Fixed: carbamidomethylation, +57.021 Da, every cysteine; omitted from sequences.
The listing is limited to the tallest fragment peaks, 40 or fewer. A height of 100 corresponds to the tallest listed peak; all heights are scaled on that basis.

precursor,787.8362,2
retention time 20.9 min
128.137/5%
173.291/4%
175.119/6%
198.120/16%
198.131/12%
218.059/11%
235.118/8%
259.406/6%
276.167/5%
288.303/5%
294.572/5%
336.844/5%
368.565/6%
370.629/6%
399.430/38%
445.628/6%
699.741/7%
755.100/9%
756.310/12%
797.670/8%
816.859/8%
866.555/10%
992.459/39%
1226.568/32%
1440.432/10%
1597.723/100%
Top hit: CGMPHTQQTEETR (90%)
Modified residues: only the fixed ones
Molecular formula: C61H99N21O24S2
Monoisotopic mass: 1573.6613 Da
Matched intensity: 25%
Observed mass: 1573.658 Da
Residues the ladder does not order: C1-G2, P4-H5, T6-E11
Ion assignments: y8 at 992.459 | y10 at 1226.568 | b2 at 218.059 | y1 at 175.119 | y2 at 276.167

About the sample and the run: Organism: Schistosoma mansoni. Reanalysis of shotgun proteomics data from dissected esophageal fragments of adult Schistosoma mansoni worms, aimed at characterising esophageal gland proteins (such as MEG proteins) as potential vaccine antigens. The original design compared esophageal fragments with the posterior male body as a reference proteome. Proteolysis was carried out with trypsin. MS instrument: Q Exactive HF.